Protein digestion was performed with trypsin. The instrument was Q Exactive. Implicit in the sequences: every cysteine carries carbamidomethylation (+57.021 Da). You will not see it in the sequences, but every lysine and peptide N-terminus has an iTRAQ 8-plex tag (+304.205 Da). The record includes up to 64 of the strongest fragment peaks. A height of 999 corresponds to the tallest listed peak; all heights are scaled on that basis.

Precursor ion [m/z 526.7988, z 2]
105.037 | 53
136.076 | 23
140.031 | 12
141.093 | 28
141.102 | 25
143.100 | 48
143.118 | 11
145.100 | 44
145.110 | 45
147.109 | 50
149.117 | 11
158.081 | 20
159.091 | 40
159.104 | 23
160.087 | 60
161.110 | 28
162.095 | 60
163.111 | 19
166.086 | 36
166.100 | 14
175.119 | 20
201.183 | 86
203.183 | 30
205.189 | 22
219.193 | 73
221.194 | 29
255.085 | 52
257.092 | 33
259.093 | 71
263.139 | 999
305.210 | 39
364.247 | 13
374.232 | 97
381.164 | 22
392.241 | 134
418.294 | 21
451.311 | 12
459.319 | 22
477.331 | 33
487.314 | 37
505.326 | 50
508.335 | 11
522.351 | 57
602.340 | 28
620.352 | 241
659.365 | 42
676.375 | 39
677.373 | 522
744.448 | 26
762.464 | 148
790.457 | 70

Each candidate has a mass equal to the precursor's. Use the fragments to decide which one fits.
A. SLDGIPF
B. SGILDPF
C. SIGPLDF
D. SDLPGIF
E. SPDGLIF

Option A. Number of matched b and y ions: 7 for A, 4 for B, 3 for C, 3 for D and 2 for E.

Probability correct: 98%
Assignments:
y2 263.14
b4 677.37
b3 620.35
a5 762.46
b1 392.24
b5 790.46
b2 505.33
b4-18 659.37
cleaved tag 305.21
b2-18 487.31
y1 166.09
a2 477.33
b3-18 602.34
a1 364.25